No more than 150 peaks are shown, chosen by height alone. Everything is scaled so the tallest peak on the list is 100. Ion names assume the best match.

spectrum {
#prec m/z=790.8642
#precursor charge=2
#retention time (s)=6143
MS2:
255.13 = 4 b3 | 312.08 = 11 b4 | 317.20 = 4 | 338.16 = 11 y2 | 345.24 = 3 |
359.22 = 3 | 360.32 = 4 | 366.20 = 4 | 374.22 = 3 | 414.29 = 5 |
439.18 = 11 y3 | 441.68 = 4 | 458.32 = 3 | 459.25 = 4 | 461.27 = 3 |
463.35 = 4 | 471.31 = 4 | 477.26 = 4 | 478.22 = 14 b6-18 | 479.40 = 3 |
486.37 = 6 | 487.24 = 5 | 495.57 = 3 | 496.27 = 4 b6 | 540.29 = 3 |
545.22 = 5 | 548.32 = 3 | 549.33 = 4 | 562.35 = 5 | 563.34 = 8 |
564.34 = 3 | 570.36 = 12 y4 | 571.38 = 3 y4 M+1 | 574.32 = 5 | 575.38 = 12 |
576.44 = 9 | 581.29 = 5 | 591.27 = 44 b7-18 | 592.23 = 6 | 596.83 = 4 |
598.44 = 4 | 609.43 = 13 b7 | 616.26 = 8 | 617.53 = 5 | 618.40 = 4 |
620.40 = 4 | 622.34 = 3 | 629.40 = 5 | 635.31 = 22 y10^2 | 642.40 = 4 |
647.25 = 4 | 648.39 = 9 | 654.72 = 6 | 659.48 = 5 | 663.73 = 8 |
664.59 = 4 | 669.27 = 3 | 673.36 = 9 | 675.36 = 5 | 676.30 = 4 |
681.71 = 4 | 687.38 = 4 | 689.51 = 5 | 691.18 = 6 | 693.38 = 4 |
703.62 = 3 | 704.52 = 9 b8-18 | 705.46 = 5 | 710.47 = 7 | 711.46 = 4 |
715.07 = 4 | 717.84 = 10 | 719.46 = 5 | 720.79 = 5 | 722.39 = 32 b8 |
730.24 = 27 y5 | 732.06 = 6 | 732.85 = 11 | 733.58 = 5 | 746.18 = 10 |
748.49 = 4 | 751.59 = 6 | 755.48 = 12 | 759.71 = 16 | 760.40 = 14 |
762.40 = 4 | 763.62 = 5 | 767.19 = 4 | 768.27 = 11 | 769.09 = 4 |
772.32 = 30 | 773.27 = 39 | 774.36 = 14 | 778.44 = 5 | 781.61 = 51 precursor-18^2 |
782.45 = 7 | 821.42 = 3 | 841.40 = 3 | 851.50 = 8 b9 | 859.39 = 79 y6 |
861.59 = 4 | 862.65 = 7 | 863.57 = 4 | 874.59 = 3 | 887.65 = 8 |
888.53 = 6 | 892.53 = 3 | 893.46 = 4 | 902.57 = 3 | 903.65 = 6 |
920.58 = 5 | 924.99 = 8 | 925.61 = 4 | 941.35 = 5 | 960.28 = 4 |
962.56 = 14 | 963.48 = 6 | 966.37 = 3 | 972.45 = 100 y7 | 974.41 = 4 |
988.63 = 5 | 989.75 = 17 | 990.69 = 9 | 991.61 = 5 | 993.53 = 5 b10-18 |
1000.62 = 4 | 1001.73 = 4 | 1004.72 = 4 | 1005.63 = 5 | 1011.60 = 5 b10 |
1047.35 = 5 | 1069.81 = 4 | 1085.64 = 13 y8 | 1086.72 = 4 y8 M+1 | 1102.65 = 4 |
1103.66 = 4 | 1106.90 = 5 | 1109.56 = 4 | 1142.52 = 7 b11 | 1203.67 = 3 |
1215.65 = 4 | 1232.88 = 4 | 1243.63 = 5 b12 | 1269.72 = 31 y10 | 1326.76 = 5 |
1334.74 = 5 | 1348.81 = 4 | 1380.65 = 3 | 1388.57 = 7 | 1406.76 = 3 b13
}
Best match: [Delta:H(2)C(2)]-NGGGPSLIEC[Carbamidomethyl]MTYR
Certainty: 90%
Error: +1.0 ppm
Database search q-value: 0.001
Source protein: Acetoin:2,6-dichlorophenolindophenol oxidoreductase subunit alpha (acoA, O31404)
Protein positions: 234-247
Species: Bacillus subtilis
Neutral mass: 1579.714 Da

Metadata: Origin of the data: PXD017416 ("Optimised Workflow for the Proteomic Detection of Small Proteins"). Organism(s): Bacillus subtilis subsp. subtilis str. 168. Recorded for this sample: strain: 168 trp+; material: cells; extract: trypsin digest; method: LTQ Orbitrap Elite, CID. The protease used was trypsin. Peptides were fragmented with CID. Low-resolution MS/MS; allow 0.5 m/z on fragment masses.